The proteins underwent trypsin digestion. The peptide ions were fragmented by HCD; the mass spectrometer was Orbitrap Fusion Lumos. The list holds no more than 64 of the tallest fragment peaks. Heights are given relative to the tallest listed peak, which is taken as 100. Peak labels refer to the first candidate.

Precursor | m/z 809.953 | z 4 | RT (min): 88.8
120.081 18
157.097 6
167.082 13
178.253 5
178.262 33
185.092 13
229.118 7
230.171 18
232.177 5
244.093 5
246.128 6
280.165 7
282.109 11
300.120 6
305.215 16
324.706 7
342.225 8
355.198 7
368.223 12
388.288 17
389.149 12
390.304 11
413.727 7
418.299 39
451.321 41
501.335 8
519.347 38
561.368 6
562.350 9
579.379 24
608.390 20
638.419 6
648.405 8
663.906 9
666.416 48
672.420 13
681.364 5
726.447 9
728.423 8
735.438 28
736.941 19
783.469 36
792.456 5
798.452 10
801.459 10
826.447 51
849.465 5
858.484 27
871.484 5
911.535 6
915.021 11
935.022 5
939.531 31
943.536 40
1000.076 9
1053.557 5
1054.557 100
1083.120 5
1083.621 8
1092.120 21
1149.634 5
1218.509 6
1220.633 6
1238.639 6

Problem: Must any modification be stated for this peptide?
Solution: Yes. To report: a TMTpro tag on the N-terminus, carbamidomethylation on C4, a TMTpro tag on K16 and a TMTpro tag on K20.

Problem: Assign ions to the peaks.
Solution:
- 451.321: y1
- 579.379: y2
- 726.447: y3
- 783.469: y4
- 608.390: y5++
- 672.420: y6++
- 736.941: y7++
- 801.459: y8++
- 858.484: y9++
- 915.021: y10++
- 943.536: y11++
- 1000.076: y12++
- 1092.120: y14++
- 728.423: y14+++
- 1149.634: y15++
- 418.299: b1
- 519.347: b2
- 666.416: b3
- 826.447: b4
- 939.531: b5
- 1054.557: b6
- 1238.639: b8
- 561.368: y2-H2O
- 562.350: y2-NH3
- 663.906: y6-NH3++
- 792.456: y8-H2O++
- 935.022: y11-NH3++
- 1083.120: y14-H2O++
- 501.335: b2-H2O
- 648.405: b3-H2O
- 1220.633: b8-H2O
- 390.304: a1
- 638.419: a3
- 798.452: a4
- 911.535: a5
- 157.097: internal-PS-CO
- 167.082: internal-PS-H2O
- 185.092: internal-PS
- 229.118: internal-ID
- 244.093: internal-NE
- 282.109: internal-DPS-H2O
- 300.120: internal-DPS
- 355.198: internal-PSLG
- 389.149: internal-C[Carbamidomethyl]ID
- 120.081: Imm-F
- 305.215: cleaved tag
- 1083.621: y14-H2O++ M+1

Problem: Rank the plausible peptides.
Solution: [TMTpro]-ITFC[Carbamidomethyl]IDPSLGLNEEQK[TMTpro]GFQK[TMTpro]
ID confidence: 99%
Other contenders: nothing close